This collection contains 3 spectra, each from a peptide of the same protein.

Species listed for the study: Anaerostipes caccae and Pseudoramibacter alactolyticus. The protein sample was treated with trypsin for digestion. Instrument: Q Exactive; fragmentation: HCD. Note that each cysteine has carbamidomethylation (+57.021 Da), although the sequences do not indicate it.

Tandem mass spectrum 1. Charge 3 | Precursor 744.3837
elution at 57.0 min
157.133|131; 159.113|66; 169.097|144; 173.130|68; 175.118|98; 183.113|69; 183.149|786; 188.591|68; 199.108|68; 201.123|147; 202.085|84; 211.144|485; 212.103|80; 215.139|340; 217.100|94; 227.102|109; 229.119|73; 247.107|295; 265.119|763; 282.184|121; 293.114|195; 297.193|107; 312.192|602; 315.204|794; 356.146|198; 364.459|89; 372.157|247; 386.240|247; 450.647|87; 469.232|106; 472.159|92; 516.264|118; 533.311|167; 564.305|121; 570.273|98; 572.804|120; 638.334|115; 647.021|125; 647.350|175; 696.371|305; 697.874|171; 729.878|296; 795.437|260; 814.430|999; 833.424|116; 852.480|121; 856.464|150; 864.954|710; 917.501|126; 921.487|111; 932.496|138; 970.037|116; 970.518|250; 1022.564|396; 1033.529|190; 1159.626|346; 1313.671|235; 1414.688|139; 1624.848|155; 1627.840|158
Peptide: EYPITPEELHNLVYFAPAK (99%)
Fragment assignments: y14++ (814.430), y3 (315.204), internal PI-CO (183.149), a2 (265.119), y15++ (864.954), internal PIT (312.192), internal PI (211.144), y9 (1022.564), y10 (1159.626), internal IT (215.139), y6 (696.371), y7 (795.437), b3-H2O (372.157), y4 (386.240), internal PEE (356.146), b2 (293.114), y17+++ isotope (647.350), y5 (533.311), y14 (1627.840), y2-NH3 (201.123), internal AP (169.097), y17+++ (647.021), y16++ (921.487), internal PE (227.102), y3-H2O (297.193), internal PEEL (469.232), internal TP (199.108)

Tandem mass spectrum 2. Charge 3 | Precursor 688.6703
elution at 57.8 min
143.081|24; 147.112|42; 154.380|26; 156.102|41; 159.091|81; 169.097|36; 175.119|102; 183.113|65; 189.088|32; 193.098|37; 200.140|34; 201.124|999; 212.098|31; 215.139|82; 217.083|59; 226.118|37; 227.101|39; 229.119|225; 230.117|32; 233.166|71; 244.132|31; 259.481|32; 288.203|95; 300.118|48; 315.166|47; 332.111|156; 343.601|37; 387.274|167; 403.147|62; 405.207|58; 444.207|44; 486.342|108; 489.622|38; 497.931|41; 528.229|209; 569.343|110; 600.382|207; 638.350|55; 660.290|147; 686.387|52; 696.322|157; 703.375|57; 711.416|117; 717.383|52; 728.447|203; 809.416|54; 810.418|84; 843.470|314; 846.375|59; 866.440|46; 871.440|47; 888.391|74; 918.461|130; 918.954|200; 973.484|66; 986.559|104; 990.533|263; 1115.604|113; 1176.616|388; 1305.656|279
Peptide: DLSEDAKEWFDQNVVIR (90%)
Fragment assignments: a2 (201.124), y9 (1176.616), y7 (843.470), y10 (1305.656), y8 (990.533), b2 (229.119), y5 (600.382), y6 (728.447), y15++ isotope (918.954), y3 (387.274), internal SED (332.111), y15++ (918.461), y6-NH3 (711.416), y4 (486.342), y1 (175.119), y2 (288.203), y13++ (810.418), imm(W) (159.091), b8 (888.391), internal SEDA (403.147), internal SE (217.083), y11++ (717.383), internal DAK (315.166), internal EDAK (444.207), internal AK (200.140), internal SE-CO (189.088)

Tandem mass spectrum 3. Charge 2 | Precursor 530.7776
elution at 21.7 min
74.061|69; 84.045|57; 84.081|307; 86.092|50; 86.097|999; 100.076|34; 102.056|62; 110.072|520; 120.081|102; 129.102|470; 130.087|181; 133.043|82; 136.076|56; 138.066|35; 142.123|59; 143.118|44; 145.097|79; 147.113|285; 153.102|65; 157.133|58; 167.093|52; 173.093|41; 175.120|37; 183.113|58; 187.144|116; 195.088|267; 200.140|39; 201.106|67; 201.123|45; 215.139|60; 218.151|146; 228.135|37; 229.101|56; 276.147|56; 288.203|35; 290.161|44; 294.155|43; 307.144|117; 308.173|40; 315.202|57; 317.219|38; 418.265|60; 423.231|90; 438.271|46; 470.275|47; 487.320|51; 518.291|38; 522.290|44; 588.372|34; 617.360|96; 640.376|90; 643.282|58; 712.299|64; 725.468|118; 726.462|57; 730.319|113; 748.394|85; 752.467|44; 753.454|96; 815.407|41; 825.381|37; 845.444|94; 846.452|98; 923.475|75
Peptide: HGVSFDSIAK (99%)
Fragment assignments: imm(L/I) (86.097), imm(H) (110.072), y1-H2O (129.102), imm(K-NH3) (84.081), y1 (147.113), b2 (195.088), y1-NH3 (130.087), y2 (218.151), b7 (730.319), imm(F) (120.081), y9 (923.475), b7-H2O (712.299), y4 (418.265), b6 (643.282), b3-H2O (276.147), a2 (167.093), y2-NH3 (201.123), b3 (294.155), y2-H2O (200.140), b8-H2O (825.381)

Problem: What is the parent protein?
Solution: Mannitol dehydrogenase domain protein (ANACAC_00940, B0MBZ7, Anaerostipes caccae).

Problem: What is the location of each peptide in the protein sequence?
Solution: DLSEDAKEWFDQNVVIR (140-156), EYPITPEELHNLVYFAPAK (261-279), HGVSFDSIAK (313-322).

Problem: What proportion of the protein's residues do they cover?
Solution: They cover 12% of the protein, 46 of its 379 residues.